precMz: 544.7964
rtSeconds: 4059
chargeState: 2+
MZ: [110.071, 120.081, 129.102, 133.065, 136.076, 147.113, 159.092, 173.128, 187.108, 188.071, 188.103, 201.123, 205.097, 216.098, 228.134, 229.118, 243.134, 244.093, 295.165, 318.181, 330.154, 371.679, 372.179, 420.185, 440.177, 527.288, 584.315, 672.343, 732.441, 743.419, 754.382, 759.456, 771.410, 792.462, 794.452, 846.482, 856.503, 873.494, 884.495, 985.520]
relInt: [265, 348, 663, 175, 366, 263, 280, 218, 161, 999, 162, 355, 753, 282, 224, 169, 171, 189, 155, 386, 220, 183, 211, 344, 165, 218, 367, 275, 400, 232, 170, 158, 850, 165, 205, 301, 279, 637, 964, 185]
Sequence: NTNSRVVLW
Estimated confidence: 99%
PTMs: none | Elemental formula: C48H77N15O14 | Calculated mass: 1087.5774 Da | Precursor error: +0.7 ppm | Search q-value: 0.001 | Protein match: Transmembrane emp24 domain-containing protein 2 (TMED2, Q15363) | Species: Homo sapiens | Order not fixed by the main ion series: N1-T2, S4-V6
Peak assignments: 205.097 (y1); 318.181 (y2); 759.456 (y6); 873.494 (y7); 216.098 (b2); 672.343 (b6); 771.410 (b7); 884.495 (b8); 754.382 (b7-NH3); 188.103 (a2); 743.419 (a7); 856.503 (a8); 159.092 (Imm-W)

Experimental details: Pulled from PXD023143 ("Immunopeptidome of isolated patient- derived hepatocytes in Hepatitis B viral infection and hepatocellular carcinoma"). Sample from Homo sapiens. Sample details: extract: HLA-I bound peptides (immunoprecipitation). The spectra come from peptides that were not subjected to protease digestion. The measurements used Orbitrap Fusion Lumos as the mass spectrometer and HCD for fragmentation.